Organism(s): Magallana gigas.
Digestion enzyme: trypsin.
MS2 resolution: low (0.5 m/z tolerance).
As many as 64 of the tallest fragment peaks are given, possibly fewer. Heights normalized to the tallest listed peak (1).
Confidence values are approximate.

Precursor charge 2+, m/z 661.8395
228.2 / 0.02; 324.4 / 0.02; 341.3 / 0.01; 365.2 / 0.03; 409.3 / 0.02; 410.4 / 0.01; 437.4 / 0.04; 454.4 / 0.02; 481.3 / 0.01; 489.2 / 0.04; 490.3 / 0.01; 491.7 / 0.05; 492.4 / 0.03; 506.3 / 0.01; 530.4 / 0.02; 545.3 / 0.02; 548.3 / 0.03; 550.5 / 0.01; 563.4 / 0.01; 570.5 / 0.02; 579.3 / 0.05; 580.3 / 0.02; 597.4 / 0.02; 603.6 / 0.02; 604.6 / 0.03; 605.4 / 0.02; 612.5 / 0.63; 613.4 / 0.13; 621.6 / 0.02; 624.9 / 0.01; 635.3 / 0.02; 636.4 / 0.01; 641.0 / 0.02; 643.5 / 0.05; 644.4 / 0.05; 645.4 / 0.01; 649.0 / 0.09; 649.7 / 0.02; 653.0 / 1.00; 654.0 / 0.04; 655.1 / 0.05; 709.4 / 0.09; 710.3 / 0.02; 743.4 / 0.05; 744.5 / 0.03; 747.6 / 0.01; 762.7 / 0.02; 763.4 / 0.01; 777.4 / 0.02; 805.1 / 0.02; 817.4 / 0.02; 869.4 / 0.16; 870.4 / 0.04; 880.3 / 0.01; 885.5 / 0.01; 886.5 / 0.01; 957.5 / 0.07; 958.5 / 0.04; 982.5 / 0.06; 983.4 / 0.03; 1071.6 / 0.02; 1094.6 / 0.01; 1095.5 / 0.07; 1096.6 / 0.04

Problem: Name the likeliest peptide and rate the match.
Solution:
* QVIIC[+57.0215]GYGEVGK - 99%

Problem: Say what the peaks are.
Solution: b4-17 (437.4), y5 (489.2), y5 13C (490.3), y9^2 (491.7), y10^2 (548.3), b5-17 (597.4), prec-18^2 (653.0), y7 (709.4), y7 13C (710.3), b7-17 (817.4), y8 (869.4), y8 13C (870.4), y9 (982.5), y9 13C (983.4), y10 (1095.5), y10 13C (1096.6)